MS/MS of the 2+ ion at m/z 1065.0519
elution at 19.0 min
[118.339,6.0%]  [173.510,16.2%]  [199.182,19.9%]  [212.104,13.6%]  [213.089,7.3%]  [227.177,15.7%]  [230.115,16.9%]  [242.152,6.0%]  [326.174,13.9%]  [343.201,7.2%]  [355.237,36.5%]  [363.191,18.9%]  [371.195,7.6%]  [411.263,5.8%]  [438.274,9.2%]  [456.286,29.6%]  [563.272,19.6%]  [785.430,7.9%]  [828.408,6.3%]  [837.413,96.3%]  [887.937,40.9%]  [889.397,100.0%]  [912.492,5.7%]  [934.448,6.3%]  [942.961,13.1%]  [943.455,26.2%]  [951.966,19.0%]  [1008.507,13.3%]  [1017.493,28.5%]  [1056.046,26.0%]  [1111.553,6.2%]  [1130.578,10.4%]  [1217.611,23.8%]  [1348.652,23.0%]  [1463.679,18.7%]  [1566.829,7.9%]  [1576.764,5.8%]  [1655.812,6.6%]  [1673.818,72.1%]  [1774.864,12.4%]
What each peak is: {"y3 +SEK": 363.191, "y5 +AE": 563.272, "y8 +PND": 889.397, "y9 +K": 1017.493, "y10 +L": 1130.578, "y11 +S": 1217.611, "y12 +M": 1348.652, "y13 +D": 1463.679, "y14 +I": 1576.764, "y15 +P": 1673.818, "y15^2": 837.413, "y16 +T": 1774.864, "y16^2": 887.937, "y17^2 +Q": 951.966, "y18^2 +L": 1008.507, "b2 +LL": 227.177, "b3 +Q": 355.237, "b4 +T": 456.286, "b8": 912.492, "b14": 1566.829, "y15-H2O": 1655.812, "y15-H2O^2": 828.408, "y17-H2O^2": 942.961, "y17-NH3^2": 943.455, "b4-H2O": 438.274, "a2": 199.182, "precursor-H2O^2": 1056.046, "int PN": 212.104, "int QT": 230.115, "int LQ": 242.152, "int PID": 326.174, "int LQT": 343.201}
Interpretation: LLQTPIDMSLKPNDAESEK
Probability: 99%
Molecular formula: C91H153N23O33S
Calculated monoisotopic mass: 2128.0722 Da
Mass error: +8.0 ppm
Share of listed intensity explained: 92%
Cleavages seen: 13 of 18
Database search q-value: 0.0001
Precursor neutral mass: 2128.089 Da

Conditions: The sample originates from Saccharomyces cerevisiae. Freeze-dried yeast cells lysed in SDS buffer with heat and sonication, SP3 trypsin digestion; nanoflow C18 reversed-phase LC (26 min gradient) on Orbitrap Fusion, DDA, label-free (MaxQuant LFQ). Experimental condition: method: nano C18 LC, Orbitrap Fusion DDA, label-free. Digestion protease: trypsin. Precursors were fragmented using HCD.